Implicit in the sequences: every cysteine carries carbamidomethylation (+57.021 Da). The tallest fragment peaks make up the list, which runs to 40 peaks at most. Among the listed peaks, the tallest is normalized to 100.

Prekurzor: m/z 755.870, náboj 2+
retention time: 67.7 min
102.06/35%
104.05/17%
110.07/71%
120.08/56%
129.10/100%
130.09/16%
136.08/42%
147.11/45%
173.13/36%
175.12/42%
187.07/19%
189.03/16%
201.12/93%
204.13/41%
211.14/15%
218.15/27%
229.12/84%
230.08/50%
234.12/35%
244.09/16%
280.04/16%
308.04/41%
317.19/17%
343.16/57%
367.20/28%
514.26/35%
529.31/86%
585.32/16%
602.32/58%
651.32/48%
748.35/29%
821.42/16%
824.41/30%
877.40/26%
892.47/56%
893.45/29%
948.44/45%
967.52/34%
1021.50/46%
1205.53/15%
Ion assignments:
* 147.11 = y1+ +K
* 204.13 = y2+ +G
* 367.20 = y3+ +Y
* 514.26 = y4+ +F
* 651.32 = y5+ +H
* 821.42 = y7+ +AV
* 892.47 = y8+ +A
* 1021.50 = y9+ +E
* 229.12 = b2+ +VE
* 343.16 = b3+ +N
* 129.10 = y1-H2O+
* 130.09 = y1-NH3+
* 201.12 = a2+
* 244.09 = int EN
* 102.06 = immonium E
* 110.07 = immonium H
* 120.08 = immonium F
* 136.08 = immonium Y
Leading candidate: VENFEAAVHFYGK
P(correct): 99%
Close rivals: none in contention
PTMs: none | Calculated mass: 1509.7252 Da | Share of listed intensity explained: 56% | Backbone bonds with an ion: 10 of 12 | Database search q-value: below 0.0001 | Protein match: Small glutamine-rich tetratricopeptide repeat-containing protein alpha (SGTA, O43765) | Measured neutral mass: 1509.725 Da | Stretches of unproven order: V1-E2, A7-V8

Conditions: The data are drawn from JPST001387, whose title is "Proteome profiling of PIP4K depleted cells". organism=Homo sapiens. Conditions of this sample: strain: U2OS; material: cells. The protein sample was treated with trypsin for digestion. The instrument in this experiment was Q Exactive.